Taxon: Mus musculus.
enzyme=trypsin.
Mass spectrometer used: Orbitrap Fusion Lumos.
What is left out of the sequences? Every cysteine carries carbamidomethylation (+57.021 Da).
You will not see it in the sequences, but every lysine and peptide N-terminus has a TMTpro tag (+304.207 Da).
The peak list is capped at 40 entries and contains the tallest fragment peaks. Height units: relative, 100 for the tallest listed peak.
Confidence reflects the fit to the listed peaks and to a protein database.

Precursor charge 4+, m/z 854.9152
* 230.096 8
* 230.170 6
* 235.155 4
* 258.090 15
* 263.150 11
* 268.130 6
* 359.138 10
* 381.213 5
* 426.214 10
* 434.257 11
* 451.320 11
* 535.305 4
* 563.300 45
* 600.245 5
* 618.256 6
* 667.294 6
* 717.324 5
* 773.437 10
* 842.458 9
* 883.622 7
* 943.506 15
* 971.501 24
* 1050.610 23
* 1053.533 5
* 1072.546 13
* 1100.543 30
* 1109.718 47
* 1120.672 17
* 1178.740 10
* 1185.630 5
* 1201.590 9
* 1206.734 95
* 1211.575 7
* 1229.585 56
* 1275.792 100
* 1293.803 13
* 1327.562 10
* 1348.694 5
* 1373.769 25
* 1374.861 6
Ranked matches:
  EEPLS[Phospho]EEEPCTSTAVPS[Phospho]PEKK 0.99
Formula: C122[13C]21H235N27[15N]6O55P2S
Error: -0.3 ppm
Explained intensity: 63%
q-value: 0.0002
Organism: Mus musculus
Precursor neutral mass: 3415.632 Da
Ion assignments:
y(1) 451.320
y(2) 883.622
y(4) 1109.718
y(6) 1373.769
b(1) 434.257
b(2) 563.300
b(4) 773.437
b(8) 1327.562
y(5)-H3PO4 1178.740
y(6)-H3PO4 1275.792
y(7)-H3PO4 1374.861
b(5)-H3PO4 842.458
b(6)-H3PO4 971.501
b(7)-H3PO4 1100.543
b(8)-H3PO4 1229.585
a(2) 535.305
int(PC-CO) 230.096
int(PC) 258.090
int(PCT) 359.138
int(PCTSTA) 618.256